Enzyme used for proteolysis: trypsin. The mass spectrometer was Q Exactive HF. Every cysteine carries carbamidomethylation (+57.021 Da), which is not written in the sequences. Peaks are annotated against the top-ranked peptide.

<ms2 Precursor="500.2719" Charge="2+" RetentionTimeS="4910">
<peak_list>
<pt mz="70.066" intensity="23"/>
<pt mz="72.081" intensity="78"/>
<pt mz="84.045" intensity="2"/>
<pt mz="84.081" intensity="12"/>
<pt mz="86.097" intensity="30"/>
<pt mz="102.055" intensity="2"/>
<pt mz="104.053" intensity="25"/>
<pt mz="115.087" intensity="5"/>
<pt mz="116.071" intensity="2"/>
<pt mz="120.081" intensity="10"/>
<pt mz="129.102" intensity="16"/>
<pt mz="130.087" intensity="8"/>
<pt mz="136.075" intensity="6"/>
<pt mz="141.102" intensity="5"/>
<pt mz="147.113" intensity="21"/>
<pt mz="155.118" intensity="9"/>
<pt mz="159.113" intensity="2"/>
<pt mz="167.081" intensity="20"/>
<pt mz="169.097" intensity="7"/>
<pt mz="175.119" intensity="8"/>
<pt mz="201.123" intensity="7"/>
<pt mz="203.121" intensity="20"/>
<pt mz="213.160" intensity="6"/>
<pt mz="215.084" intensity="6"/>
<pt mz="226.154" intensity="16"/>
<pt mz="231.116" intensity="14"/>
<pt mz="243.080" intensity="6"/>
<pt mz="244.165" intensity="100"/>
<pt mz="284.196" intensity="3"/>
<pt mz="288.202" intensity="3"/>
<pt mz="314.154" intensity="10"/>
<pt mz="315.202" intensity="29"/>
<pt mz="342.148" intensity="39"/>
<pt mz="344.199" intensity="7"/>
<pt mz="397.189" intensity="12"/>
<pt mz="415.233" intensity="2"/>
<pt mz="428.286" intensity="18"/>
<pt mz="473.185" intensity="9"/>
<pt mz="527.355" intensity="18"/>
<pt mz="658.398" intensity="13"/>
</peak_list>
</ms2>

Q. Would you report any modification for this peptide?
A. Yes, as follows: cyclisation to pyroglutamate on the N-terminus.

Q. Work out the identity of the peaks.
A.
147.113: y1
244.165: y2
315.202: y3
428.286: y4
527.355: y5
658.398: y6
243.080: b2
342.148: b3
473.185: b4
129.102: y1-H2O
130.087: y1-NH3
226.154: y2-H2O
84.045: a1
215.084: a2
314.154: a3
141.102: int(AP-CO)
169.097: int(AP)
203.121: int(MV-CO)
213.160: int(VL)
231.116: int(MV)
284.196: int(VLA)
344.199: int(MVL)
70.066: Imm-P
72.081: Imm-V
84.081: Imm-K-NH3
86.097: Imm-L/I
104.053: Imm-M

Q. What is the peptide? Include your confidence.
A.
#1 (-17.03)-QMVMVLAPK, confident, 99%

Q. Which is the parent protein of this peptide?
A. Translation initiation factor IF-3 (infC, A0A1I7MU86, Hyphomicrobium facile), residues 168 to 176 (shared; other genes: 1).

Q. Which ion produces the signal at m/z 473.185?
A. The ion b4 gives the peak at m/z 473.185; it corresponds to the first 4 residues (QMVM), charge 1+.